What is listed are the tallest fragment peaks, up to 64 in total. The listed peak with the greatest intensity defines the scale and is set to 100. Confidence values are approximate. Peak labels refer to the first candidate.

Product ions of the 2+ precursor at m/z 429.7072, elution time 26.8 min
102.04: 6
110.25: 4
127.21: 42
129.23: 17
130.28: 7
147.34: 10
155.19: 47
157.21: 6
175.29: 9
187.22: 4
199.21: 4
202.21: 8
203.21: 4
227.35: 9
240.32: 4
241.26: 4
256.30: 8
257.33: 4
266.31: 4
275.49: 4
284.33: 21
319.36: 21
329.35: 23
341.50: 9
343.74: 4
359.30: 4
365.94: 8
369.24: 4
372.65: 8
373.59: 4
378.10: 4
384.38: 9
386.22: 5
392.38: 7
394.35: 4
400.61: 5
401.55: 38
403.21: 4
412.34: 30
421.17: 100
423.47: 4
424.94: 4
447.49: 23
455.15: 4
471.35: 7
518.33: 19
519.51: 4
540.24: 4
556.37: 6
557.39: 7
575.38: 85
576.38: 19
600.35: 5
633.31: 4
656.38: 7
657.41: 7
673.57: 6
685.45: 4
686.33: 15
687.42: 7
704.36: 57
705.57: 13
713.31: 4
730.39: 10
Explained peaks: 175.29 is y1 +R, 319.36 is y3 +GS, 447.49 is y4 +Q, 518.33 is y5 +A, 575.38 is y6 +G, 704.36 is y7 +E, 401.55 is y8++ +P, 155.19 is b2 +GP, 284.33 is b3 +E, 341.50 is b4 +G, 412.34 is b5 +A, 540.24 is b6 +Q, 157.21 is y1-H2O, 557.39 is y6-H2O, 266.31 is b3-H2O, 394.35 is b5-H2O, 127.21 is a2, 256.30 is a3, 384.38 is a5, 421.17 is precursor-H2O++, 519.51 is y5 iso1, 576.38 is y6 iso1
Candidates, best first:
#1 GPEGAQGSR | 0.99
Calculated monoisotopic mass: 857.3991 Da | Mass error: +0.8 ppm | Bonds covered: 7 of 8 | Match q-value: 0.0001

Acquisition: Sample from Mus musculus. Experimental condition: material: retina; genotype: RhoP23H/WT heterozygous; health: retinitis pigmentosa model (autosomal dominant). The digestion used trypsin. For these measurements the instrument was Orbitrap Fusion Lumos and fragmentation was done by HCD. Fragment tolerance: 0.5 m/z.